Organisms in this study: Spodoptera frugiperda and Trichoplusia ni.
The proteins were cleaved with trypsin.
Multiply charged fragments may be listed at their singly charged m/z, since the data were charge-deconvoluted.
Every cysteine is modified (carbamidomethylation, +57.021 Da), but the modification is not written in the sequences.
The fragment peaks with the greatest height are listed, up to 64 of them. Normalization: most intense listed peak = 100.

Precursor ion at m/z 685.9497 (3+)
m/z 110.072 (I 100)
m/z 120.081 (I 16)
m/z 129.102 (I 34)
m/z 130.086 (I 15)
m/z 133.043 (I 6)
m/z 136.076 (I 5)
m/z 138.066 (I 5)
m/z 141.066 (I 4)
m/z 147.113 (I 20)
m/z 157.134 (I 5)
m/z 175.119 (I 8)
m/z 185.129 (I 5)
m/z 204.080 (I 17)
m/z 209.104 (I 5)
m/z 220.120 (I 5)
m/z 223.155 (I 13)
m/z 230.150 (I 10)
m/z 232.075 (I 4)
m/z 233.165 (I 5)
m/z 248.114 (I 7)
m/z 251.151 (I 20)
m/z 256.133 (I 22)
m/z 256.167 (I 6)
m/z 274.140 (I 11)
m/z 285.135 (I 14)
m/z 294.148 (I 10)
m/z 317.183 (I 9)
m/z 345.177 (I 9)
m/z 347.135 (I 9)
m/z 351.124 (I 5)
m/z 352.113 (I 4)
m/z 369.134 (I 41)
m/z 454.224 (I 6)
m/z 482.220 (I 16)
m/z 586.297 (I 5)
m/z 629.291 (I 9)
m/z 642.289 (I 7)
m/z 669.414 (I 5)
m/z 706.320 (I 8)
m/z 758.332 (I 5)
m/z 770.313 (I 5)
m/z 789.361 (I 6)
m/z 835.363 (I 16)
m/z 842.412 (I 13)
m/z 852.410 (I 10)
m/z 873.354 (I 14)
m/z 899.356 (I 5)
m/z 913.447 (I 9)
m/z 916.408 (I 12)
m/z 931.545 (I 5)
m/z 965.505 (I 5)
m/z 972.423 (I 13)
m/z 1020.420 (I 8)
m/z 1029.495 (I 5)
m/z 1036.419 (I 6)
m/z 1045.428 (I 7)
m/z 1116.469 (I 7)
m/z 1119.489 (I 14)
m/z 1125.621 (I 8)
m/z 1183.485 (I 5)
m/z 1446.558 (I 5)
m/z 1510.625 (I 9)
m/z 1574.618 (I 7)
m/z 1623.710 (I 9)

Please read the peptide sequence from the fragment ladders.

Taking the precursor at m/z 685.9497 with its charge of 3+, we get a neutral mass of 2054.827 Da.

y series, C-terminal residue first, counted from water plus a proton (19.018):
y1 147.113: +128.095 = K
y2 294.148: +147.035 = M(+15.99)
y 770.313: +476.165 = an unread stretch
y 899.356: +129.043 = E
y 1036.419: +137.063 = H
y 1183.485: +147.066 = F
Whole peptide (MH+) minus the last y ion: 872.35 = an unread stretch

From the N-terminus, the b series, with one proton (1.007) as its origin:
b2 232.075: +231.068 = perhaps A + C(+57.02) (order unknown)
b3 369.134: +137.059 = H
b4 482.220: +113.086 = L/I
b5 629.291: +147.071 = F
b6 758.332: +129.041 = E
b7 873.354: +115.022 = D
b8 1020.420: +147.066 = F
b 1446.558: +426.138 = an unread stretch
b 1574.618: +128.060 = Q

Between the cleavages of b 1446.558 and y 770.313, by the precursor mass: 160.03 = C(+57.02)
Between the cleavages of b 1574.618 and y 294.148, by the precursor mass: 188.08 = perhaps G + M, or S + T (order unknown)

Result: [231.068 Da]HLFEDFHECQ[188.08 Da]M[+15.9949]K, incomplete where a mass is shown. L stands for leucine or isoleucine, which have the same mass.

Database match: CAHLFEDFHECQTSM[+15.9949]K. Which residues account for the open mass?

- C[+57.0215]A: calculated 231.068, observed 231.068
- TS: calculated 188.080, observed 188.08
The whole peptide comes to 2054.828 Da, against 2054.827 measured.

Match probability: 0.99
Marked peaks: 110.072 immonium H, 369.134 b3, 129.102 y1-H2O, 147.113 y1, 251.151 internal HL, 204.080 a2, 482.220 b4, 835.363 y13-H2O^2+, 120.081 immonium F, 130.086 y1-NH3, 285.135 internal FH, 1119.489 y9-CH4SO, 873.354 b7, 223.155 internal HL-CO, 972.423 y8-CH4SO, 294.148 y2, 230.150 y2-CH4SO, 629.291 b5, 1623.710 y13-CH4SO, 317.183 y3-CH4SO, 1510.625 y12-CH4SO, 706.320 y6-CH4SO, 1020.420 b8, 1574.618 b12, 133.043 a1, 454.224 a4, 1036.419 y8, 351.124 b3-H2O, 209.104 internal AH, 899.356 y7, 1446.558 b11, 758.332 b6, 1183.485 y9, 770.313 y6, 232.075 b2